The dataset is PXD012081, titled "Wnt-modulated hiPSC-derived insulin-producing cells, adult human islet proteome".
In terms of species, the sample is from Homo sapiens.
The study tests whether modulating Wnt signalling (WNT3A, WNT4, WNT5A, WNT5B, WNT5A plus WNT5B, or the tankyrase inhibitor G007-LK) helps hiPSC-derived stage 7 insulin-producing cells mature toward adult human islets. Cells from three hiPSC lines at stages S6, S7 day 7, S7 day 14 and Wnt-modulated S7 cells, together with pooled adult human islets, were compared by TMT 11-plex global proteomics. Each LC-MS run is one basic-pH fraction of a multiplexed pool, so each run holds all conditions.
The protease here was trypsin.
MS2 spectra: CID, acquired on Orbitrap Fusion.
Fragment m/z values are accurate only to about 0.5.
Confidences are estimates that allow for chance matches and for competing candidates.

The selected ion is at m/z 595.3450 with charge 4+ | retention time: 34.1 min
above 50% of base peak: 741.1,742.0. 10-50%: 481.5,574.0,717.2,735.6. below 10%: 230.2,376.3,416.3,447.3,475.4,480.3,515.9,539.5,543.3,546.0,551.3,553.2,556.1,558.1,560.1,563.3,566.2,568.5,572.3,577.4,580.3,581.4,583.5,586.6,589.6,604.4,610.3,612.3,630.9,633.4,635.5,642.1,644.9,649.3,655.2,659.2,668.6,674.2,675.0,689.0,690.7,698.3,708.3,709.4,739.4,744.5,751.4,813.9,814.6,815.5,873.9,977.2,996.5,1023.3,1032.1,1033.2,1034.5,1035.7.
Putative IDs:
  [TMT6plex]-GEQK[TMT6plex]EEEEK[TMT6plex]EVK[TMT6plex]: 99%
Chemical formula: C92[13C]16H180N20[15N]4O34
Theoretical neutral mass: 2377.3512 Da
Precursor mass error: -0.1 ppm
Intensity explained: 15%
Cleavages seen: 9 of 11
Source protein: Neurofilament medium polypeptide (NEFM, P07197)
Order not fixed by the main ion series: G1-E2, Q3-K4
What each peak is: 376.3 y1 +K[TMT6plex], 475.4 y2 +V, 604.4 y3 +E, 481.5 y4²⁺ +K[TMT6plex], 610.3 y6²⁺ +EE, 675.0 y7²⁺ +E, 739.4 y8²⁺ +E, 655.2 y10³⁺ +QK[TMT6plex], 416.3 b2 +[TMT6plex]-GE, 580.3 b6²⁺, 644.9 b7²⁺ +E, 709.4 b8²⁺ +E, 635.5 b10³⁺ +K[TMT6plex]E